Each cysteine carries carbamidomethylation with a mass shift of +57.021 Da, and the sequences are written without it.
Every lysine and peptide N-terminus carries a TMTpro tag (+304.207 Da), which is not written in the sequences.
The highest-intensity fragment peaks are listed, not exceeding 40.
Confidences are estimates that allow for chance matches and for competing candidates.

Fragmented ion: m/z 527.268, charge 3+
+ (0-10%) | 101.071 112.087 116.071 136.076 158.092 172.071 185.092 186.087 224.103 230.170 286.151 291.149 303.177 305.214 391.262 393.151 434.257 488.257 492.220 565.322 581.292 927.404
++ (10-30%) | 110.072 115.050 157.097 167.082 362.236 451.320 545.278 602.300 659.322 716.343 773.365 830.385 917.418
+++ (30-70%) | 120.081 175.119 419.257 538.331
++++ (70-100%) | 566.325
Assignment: GGFPSGGGGGGGQQR (high)
Monoisotopic mass: 1578.7824 Da
Intensity explained: 84%
Protein's organism: Homo sapiens
Measured neutral mass: 1578.782 Da
Ions assigned: 101.071: imm. Q; 112.087: imm. R-NH3; 115.050: int(GG); 120.081: imm. F; 157.097: int(PS-CO); 158.092: y1-NH3+; 167.082: int(PS-H2O); 172.071: int(GGG); 175.119: y1+; 185.092: int(PS); 186.087: int(GQ); 286.151: y2-NH3+; 303.177: y2+; 305.214: cleaved tag; 362.236: b1+; 391.262: a2+; 419.257: b2+; 488.257: y4+; 538.331: a3+; 545.278: y5+; 566.325: b3+; 602.300: y6+; 659.322: y7+; 716.343: y8+; 773.365: y9+; 830.385: y10+; 917.418: y11+

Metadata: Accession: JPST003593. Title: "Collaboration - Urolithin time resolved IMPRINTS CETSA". The biological source of the sample is Homo sapiens. Recorded for this sample: strain: HEK293; material: cells; fraction: 8. Digestion protease: trypsin. For these measurements the instrument was Q Exactive and fragmentation was done by HCD.